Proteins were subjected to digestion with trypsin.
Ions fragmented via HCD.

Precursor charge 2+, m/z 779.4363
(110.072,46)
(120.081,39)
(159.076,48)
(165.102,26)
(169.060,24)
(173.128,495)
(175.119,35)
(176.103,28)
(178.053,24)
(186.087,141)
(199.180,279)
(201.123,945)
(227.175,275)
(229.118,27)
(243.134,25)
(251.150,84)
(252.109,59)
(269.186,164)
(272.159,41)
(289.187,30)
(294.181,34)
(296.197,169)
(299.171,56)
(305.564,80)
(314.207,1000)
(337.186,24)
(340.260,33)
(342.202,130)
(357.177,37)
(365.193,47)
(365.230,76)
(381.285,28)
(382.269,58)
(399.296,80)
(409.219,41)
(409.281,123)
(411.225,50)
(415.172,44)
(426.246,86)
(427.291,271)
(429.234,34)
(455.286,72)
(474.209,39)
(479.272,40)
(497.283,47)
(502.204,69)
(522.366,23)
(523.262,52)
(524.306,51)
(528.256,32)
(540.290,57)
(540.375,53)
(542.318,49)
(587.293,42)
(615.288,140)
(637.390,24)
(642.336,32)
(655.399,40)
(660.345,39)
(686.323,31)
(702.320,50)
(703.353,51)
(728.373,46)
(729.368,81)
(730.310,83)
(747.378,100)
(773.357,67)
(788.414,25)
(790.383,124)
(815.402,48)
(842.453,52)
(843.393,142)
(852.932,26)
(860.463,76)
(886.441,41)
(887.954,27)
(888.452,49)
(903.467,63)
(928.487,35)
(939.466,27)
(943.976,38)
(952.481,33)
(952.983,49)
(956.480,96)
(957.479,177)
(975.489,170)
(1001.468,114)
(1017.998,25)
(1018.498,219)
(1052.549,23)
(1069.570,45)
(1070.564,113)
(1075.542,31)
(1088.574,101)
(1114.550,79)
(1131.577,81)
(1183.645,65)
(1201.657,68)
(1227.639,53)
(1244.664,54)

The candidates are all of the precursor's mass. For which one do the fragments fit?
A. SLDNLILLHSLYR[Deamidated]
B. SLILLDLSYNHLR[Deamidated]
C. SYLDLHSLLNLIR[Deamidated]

B, peptide SLILLDLSYNHLR[Deamidated].

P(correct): 90%
Peak identities: 176.103 y1 | 289.187 y2 | 426.246 y3 | 540.290 y4 | 703.353 y5 | 790.383 y6 | 903.467 y7 | 1018.498 y8 | 1131.577 y9 | 1244.664 y10 | 201.123 b2 | 314.207 b3 | 427.291 b4 | 540.375 b5 | 655.399 b6 | 159.076 y1-NH3 | 272.159 y2-NH3 | 409.219 y3-NH3 | 523.262 y4-NH3 | 686.323 y5-NH3 | 773.357 y6-NH3 | 886.441 y7-NH3 | 1001.468 y8-NH3 | 1114.550 y9-NH3 | 1227.639 y10-NH3 | 296.197 b3-H2O | 409.281 b4-H2O | 522.366 b5-H2O | 637.390 b6-H2O | 173.128 a2 | 399.296 a4 | 199.180 int. LI-CO | 227.175 int. LI | 229.118 int. LD | 251.150 int. HL | 252.109 int. NH | 340.260 int. LIL | 342.202 int. LLD | 365.193 int. NHL | 415.172 int. YNH | 429.234 int. LDLS | 455.286 int. ILLD | 502.204 int. SYNH | 528.256 int. YNHL | 110.072 immonium H